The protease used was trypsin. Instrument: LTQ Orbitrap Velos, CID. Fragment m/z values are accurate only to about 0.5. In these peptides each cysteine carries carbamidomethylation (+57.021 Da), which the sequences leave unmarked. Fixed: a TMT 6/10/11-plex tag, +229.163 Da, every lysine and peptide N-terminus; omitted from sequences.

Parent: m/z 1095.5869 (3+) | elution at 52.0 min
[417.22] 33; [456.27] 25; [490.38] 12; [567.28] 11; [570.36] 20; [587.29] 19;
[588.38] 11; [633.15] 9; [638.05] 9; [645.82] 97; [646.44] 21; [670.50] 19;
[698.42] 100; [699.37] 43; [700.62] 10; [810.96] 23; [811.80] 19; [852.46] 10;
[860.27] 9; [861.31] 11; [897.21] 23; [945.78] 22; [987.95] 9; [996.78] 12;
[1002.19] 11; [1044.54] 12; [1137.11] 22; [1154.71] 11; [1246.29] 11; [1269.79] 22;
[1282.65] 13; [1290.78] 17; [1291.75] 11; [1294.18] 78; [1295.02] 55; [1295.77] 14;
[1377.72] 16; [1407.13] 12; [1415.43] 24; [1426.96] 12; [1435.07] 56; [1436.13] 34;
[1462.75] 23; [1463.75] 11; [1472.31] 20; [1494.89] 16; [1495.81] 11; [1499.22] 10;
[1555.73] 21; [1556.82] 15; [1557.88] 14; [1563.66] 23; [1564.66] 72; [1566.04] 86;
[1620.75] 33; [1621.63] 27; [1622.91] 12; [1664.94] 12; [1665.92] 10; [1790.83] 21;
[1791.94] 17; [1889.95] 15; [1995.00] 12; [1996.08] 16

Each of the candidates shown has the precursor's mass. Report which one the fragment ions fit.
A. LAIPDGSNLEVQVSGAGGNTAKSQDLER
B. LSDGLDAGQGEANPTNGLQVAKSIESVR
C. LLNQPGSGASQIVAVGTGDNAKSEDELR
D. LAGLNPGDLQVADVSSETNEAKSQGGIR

C: LLNQPGSGASQIVAVGTGDNAKSEDELR.

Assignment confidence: 99%
Fragment matches: 417.22 y3; 456.27 b2; 570.36 b3; 645.82 y9^2+; 698.42 b4; 699.37 b4 isotope; 810.96 y13^2+; 852.46 b6; 860.27 y14^2+; 861.31 b16^2+; 945.78 y16^2+; 1002.19 y17^2+; 1154.71 b10; 1282.65 b11; 1290.78 y9; 1291.75 y9 isotope; 1294.18 y24^2+; 1377.72 b12-H2O or b24^2+; 1415.43 y26^2+; 1435.07 b25^2+; 1462.75 y11; 1463.75 y11 isotope; 1494.89 b13; 1495.81 b13 isotope; 1499.22 b26^2+; 1555.73 b27^2+; 1563.66 y12; 1566.04 b14; 1620.75 y13; 1621.63 y13 isotope; 1664.94 b15; 1665.92 b15 isotope; 1790.83 y15; 1791.94 y15 isotope; 1889.95 y16; 1995.00 b19; 1996.08 b19 isotope